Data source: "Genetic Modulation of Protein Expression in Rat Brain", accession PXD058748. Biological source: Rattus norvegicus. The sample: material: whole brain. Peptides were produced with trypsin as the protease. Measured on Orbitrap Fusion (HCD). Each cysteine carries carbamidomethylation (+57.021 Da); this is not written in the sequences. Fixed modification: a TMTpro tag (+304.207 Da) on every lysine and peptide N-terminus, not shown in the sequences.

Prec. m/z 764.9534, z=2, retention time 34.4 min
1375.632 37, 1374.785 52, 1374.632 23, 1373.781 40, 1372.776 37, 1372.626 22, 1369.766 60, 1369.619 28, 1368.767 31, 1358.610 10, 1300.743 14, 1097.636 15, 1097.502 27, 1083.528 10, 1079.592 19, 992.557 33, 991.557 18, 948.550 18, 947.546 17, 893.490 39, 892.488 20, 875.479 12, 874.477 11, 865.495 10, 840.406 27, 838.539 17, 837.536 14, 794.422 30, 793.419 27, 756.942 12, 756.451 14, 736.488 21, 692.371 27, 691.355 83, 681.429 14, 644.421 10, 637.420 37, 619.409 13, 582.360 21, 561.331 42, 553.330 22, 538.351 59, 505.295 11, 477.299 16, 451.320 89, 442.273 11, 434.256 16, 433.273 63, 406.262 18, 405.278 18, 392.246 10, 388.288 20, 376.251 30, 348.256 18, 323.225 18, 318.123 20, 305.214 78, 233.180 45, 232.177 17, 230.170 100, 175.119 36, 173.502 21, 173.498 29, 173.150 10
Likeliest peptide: QQMTVVSK
Probability correct: 99%
PTMs: only the fixed ones | Monoisotopic mass: 1527.8940 Da | Share of listed intensity explained: 31% | Cleavages seen: 7 of 7 | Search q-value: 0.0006 | Protein match: Aminomethyltransferase (Amt, Q5XI85) | Position in protein: 384-391 | Neutral mass: 1527.892 Da | Order not shown by the fragments: none
Peaks accounted for: 305.214 [tag ion]; 405.278 [a1]; 433.273 [b1]; 451.320 [y1]; 538.351 [y2]; 561.331 [b2]; 619.409 [y3-H2O]; 637.420 [y3]; 692.371 [b3]; 736.488 [y4]; 793.419 [b4]; 837.536 [y5]; 874.477 [b5-H2O]; 875.479 [b5-H2O iso1]; 892.488 [b5]; 991.557 [b6]